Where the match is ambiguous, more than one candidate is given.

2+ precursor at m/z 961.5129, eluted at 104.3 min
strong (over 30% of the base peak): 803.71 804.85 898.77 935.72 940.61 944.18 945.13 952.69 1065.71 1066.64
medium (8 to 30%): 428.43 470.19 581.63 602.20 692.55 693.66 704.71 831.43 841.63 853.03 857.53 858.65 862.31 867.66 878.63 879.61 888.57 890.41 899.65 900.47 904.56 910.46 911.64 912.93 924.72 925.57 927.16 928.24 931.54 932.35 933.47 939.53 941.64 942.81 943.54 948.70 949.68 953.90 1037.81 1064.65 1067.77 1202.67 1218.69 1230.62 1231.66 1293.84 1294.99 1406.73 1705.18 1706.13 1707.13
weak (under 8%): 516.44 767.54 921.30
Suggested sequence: RVD[Carbamidomethyl]FETFLPMLQAVAK
Certainty: outside chance, 35%
Other candidates: RVDFE[Carbamidomethyl]TFLPMLQAVAK (outside chance, 20%); [Carbamidomethyl]-RVDFETFLPMLQAVAK (outside chance, 15%)
The peaks do not settle the modification site.
Neutral mass: 1921.011 Da
Fragment ions, taking the likeliest candidate:
* 428.43 = b3
* 516.44 = y5
* 803.71 = b13^2+
* 857.53 = y8
* 924.72 = a7
* 935.72 = b7-NH3
* 1065.71 = b8
* 1066.64 = b8 M+1
* 1218.69 = y11
* 1293.84 = b10
* 1294.99 = b10 M+1
* 1406.73 = b11
* 1705.18 = b14
* 1706.13 = b14 M+1

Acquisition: The analysed material came from Mus musculus. Digestion of the proteins employed trypsin. The instrument was LTQ Orbitrap Elite, and the fragmentation method was CID. Fragment masses are of low resolution, good to about 0.5 m/z.